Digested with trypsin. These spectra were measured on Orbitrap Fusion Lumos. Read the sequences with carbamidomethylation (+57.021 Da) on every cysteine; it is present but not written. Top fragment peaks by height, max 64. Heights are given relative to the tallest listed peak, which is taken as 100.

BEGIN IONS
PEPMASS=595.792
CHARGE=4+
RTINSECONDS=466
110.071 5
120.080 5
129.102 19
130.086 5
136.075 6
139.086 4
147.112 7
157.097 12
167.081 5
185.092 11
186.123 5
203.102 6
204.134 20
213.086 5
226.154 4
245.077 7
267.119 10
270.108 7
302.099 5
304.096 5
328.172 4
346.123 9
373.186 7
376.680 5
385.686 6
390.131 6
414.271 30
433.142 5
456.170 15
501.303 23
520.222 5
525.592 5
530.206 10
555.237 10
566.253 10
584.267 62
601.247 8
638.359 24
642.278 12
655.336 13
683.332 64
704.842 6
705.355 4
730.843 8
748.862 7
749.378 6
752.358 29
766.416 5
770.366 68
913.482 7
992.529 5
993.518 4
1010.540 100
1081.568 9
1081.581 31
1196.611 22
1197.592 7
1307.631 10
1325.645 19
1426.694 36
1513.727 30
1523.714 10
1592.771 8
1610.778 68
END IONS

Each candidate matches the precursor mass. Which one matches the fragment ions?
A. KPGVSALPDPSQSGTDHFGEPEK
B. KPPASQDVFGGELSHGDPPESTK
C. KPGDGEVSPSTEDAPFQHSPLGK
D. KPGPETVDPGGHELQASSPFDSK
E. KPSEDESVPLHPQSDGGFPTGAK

C, KPGDGEVSPSTEDAPFQHSPLGK. The number of matched b and y ions is 2 for A, 2 for B, 19 for C, 2 for D and 3 for E.

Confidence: almost certain
Interpreted peaks: 1010.540 y9; 1610.778 y15; 770.366 b8; 683.332 b7; 584.267 b6; 1426.694 y13; 1081.581 y10; 414.271 y4; 1513.727 y14; 752.358 b8-H2O; 638.359 y6; 501.303 y5; 1196.611 y11; 204.134 y2; 129.102 y1-H2O; 1325.645 y12; 456.170 int PGDGE; 655.336 a7; 157.097 int SP-CO; 185.092 int SP; 1307.631 y12-H2O; 555.237 int PGDGEV; 530.206 int PSTED; 566.253 b6-H2O; 346.123 int TED; 1592.771 y15-H2O; 601.247 int PSTEDA; 245.077 int ED; 913.482 y8; 147.112 y1; 373.186 int PFQ; 270.108 int PGD; 385.686 b8++; 704.842 y13-H2O++; 766.416 y7; 130.086 y1-NH3; 186.123 y2-H2O; 120.080 Imm-F; 992.529 y9-H2O; 302.099 int DGE; 110.071 Imm-H; 167.081 int SP-H2O; 376.680 b8-H2O++; 226.154 b2; 993.518 y9-NH3